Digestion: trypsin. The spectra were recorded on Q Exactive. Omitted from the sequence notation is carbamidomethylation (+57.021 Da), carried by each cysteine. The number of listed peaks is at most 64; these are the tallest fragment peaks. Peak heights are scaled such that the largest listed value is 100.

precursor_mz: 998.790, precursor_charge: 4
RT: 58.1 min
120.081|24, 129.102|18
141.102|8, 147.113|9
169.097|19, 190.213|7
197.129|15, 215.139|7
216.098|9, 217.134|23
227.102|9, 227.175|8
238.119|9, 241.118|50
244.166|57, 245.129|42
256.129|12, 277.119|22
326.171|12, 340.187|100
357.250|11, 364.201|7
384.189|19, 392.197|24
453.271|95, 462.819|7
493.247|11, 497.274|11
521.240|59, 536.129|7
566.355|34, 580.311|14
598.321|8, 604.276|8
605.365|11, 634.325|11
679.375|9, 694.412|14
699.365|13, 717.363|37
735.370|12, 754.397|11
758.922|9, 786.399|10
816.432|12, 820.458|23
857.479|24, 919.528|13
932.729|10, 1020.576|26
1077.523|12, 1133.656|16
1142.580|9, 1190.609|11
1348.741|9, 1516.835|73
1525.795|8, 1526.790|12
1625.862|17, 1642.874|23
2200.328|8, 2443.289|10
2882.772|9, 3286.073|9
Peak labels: {"y1 +K": 147.113, "y2 +P": 244.166, "y3 +L": 357.250, "y5 +FT": 605.365, "y7 +SQ": 820.458, "y8 +V": 919.528, "y9 +T": 1020.576, "y10 +L": 1133.656, "y12 +SQ": 1348.741, "y14 +PA": 1516.835, "y14^2": 758.922, "b2 +[Delta:H(2)C(2)]-VD": 241.118, "b3 +V": 340.187, "b4 +L": 453.271, "b5 +I": 566.355, "b6 +Q": 694.412, "b7 +Y": 857.479, "b15": 1642.874, "y1-H2O": 129.102, "b14-H2O": 1525.795, "internal PA-CO": 141.102, "internal PA": 169.097, "internal VP": 197.129, "internal IT": 215.139, "internal SQ": 216.098, "internal PF-CO": 217.134, "internal PE": 227.102, "internal LI": 227.175, "internal PAS-H2O": 238.119, "internal PF": 245.129, "internal PAS": 256.129, "internal FE": 277.119, "internal PASQ": 384.189, "internal PFF": 392.197, "internal PASQL": 497.274, "internal PFFE": 521.240, "internal PASQLT": 598.321, "internal PFFEI": 634.325, "internal PFFEIT": 735.370, "immonium F": 120.081, "b14-H2O isotope": 1526.790}
Putative peptide: [Delta:H(2)C(2)]-VDVLIQYSKPEASSVPFFEITVPASQLTVSQFTLPK, 40%; something unlisted, 60%